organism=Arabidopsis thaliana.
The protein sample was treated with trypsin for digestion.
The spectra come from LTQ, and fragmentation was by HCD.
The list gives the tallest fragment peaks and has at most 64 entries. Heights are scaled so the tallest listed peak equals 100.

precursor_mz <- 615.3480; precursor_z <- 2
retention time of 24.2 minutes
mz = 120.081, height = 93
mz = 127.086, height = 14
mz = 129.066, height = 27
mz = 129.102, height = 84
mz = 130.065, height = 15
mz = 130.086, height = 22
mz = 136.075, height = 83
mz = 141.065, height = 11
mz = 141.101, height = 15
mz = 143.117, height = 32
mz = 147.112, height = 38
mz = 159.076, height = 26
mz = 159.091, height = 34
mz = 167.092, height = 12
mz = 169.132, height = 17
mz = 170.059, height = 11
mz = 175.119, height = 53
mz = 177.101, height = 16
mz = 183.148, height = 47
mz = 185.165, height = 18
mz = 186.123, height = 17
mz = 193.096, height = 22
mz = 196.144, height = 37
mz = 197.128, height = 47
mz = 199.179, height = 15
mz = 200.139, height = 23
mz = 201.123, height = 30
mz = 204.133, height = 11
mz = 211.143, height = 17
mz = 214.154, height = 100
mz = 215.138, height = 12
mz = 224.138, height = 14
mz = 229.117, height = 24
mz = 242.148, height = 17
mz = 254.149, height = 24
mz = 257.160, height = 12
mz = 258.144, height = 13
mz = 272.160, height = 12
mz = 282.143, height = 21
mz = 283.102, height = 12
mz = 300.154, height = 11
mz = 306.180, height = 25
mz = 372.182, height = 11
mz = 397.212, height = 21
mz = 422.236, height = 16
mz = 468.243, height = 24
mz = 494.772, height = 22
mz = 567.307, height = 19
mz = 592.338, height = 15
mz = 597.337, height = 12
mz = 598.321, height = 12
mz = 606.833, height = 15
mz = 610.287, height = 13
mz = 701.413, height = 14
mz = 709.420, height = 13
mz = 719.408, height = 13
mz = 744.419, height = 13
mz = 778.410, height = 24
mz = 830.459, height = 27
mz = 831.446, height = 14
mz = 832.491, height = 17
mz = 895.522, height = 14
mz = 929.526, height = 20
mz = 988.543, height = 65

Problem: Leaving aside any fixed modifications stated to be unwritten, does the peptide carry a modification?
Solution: Yes, the following: carbamidomethylation on E5.

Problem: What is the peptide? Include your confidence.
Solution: {"QIPIE[+57.0215]AVFQK": 0.90}

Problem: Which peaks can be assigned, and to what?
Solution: 214.15 is a(2); 120.08 is imm(F); 129.10 is y(1)-H2O; 988.54 is y(8); 147.11 is y(1); 468.24 is PIE[+57.0215]A internal; 778.41 is y(6); 494.77 is y(8)++; 130.09 is y(1)-NH3; 567.31 is PIE[+57.0215]AV internal; 242.15 is b(2); 422.24 is y(3); 592.34 is y(5); 606.83 is prec-NH3++; 224.14 is b(2)-H2O; 258.14 is y(2)-NH3; 257.16 is y(2)-H2O